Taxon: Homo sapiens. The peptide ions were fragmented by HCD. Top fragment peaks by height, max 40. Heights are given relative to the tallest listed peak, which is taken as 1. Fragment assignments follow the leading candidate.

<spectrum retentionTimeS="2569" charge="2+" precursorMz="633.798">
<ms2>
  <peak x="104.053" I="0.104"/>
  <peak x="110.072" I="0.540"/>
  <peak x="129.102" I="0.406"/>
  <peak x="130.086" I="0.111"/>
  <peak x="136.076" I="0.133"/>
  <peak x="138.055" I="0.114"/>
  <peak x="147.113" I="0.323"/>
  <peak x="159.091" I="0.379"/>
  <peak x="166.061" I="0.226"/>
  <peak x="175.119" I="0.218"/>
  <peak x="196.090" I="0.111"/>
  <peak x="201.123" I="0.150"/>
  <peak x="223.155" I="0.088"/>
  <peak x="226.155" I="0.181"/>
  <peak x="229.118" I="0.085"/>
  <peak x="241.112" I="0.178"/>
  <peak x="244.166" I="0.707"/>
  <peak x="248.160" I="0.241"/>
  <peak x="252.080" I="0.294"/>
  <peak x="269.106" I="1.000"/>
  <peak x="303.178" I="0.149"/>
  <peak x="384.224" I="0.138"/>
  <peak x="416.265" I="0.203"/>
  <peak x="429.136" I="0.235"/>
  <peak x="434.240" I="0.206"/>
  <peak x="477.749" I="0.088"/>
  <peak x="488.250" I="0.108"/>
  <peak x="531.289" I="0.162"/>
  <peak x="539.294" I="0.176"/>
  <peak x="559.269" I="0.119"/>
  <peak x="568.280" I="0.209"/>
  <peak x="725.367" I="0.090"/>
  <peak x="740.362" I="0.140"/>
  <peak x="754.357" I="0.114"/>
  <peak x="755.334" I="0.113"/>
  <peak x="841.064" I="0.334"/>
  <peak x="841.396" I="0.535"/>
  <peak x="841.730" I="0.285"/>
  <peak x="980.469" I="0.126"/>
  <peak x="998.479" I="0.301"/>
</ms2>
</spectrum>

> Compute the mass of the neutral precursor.
Taking the proton mass 1.00728 off the m/z and then multiplying by 2 gives 1265.581 Da.

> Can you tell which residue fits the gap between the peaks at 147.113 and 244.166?
That is a gap of 97.053, so it matches proline (P) (residue mass 97.053).

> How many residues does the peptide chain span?
10 residues.

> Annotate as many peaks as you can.
y(1): 147.113
y(2): 244.166
y(5): 539.294
y(6): 725.367
y(8): 998.479
y(9)^2: 568.280
b(2): 269.106
b(3): 429.136
y(1)-18: 129.102
y(1)-17: 130.086
y(2)-18: 226.155
y(4)-18: 384.224
y(8)-18: 980.469
y(9)-18^2: 559.269
a(2): 241.112
immonium M: 104.053
immonium H: 110.072
immonium W: 159.091

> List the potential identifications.
MHC(+57.02)LWHGTPK - near certain, 99%

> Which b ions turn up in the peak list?
b2 and b3.

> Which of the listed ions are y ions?
y1, y2, y5, y6, y8 and y9.

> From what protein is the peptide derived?
Pumilio homolog 3 (PUM3, Q15397), residues 369 to 378.